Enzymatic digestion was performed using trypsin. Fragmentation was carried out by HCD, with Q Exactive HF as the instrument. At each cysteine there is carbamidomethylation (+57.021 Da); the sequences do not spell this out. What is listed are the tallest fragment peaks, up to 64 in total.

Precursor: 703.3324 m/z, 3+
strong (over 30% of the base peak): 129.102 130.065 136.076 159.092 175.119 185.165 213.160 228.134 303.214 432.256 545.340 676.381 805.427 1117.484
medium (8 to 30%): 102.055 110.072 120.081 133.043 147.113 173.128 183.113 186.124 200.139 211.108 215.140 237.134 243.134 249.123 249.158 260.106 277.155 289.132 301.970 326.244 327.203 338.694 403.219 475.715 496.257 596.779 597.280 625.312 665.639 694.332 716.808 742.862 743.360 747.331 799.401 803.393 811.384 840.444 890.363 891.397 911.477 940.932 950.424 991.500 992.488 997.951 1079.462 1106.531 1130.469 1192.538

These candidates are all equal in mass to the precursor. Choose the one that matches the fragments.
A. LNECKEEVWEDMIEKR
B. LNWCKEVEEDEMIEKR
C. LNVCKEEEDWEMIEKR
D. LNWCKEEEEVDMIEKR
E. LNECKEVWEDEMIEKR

Answer: C

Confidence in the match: 99%
Fragment ions: 102.06 imm(E) | 133.04 imm(C(cam)) | 159.09 imm(W) | 175.12 y1 | 200.14 a2 | 211.11 b2-NH3 | 215.14 internal-IE-CO | 228.13 b2 | 243.13 internal-IE | 260.11 internal-VC | 289.13 internal-CK | 303.21 y2 | 327.20 b3 | 338.69 y5²⁺ | 403.22 y6²⁺ | 432.26 y3 | 496.26 y7²⁺ | 545.34 y4 | 665.64 y15³⁺ | 676.38 y5 | 716.81 b11²⁺ | 747.33 y11²⁺ | 805.43 y6 | 811.38 y12²⁺ | 891.40 y13²⁺ | 940.93 y14²⁺ | 991.50 y7 | 997.95 y15²⁺ | 1106.53 y8 | 1117.48 b9